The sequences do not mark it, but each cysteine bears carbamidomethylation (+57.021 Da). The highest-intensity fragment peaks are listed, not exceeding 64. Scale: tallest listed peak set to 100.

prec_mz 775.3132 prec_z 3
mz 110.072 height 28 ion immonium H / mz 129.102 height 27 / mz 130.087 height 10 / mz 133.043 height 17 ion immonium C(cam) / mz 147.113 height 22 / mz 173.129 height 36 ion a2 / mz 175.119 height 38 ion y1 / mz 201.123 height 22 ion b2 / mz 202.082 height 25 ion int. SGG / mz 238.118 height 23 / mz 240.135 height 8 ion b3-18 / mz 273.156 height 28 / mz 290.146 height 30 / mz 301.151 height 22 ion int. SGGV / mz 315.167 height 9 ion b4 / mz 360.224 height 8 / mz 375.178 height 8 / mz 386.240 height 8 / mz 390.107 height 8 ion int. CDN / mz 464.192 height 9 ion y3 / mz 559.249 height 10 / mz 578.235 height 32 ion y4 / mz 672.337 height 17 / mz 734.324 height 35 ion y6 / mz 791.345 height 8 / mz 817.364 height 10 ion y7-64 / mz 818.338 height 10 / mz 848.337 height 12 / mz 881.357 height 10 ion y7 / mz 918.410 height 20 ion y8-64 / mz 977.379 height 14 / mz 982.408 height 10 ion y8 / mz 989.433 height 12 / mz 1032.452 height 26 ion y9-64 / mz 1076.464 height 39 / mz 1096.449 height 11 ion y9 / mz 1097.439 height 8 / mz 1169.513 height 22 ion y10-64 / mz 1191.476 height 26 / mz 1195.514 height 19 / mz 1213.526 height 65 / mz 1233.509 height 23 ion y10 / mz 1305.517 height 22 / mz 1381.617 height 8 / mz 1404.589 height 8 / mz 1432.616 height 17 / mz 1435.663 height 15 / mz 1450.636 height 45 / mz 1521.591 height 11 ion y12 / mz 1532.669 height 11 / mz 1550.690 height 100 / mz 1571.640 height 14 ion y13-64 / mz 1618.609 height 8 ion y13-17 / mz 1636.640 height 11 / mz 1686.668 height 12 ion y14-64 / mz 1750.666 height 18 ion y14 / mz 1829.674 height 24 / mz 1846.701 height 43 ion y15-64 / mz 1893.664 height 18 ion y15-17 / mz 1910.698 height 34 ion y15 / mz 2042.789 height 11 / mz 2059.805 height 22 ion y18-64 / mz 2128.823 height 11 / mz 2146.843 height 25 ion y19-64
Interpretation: ISGGVCDNCQHNTM(ox)GVNCER
Chance of being right: 0.99
Alternative assignments: none
PTMs: oxidation on M14
Monoisotopic mass: 2322.9198 Da
Cleavages seen: 13 of 19
Neutral mass: 2322.918 Da
Order not fixed by the main ion series: I1-S2, D7-N8, C9-Q10, G15-V16, C18-E19

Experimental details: The study covers Spodoptera frugiperda and Trichoplusia ni. The sample: strain: Sf21; material: cells; extract: tryptic peptides, high pH reversed-phase prefractionated; method: MaxQuant Andromeda peak list, HCD FTMS. Protease used: trypsin. Processing: isotope clusters collapsed and converted to charge 1; other peaks left as measured.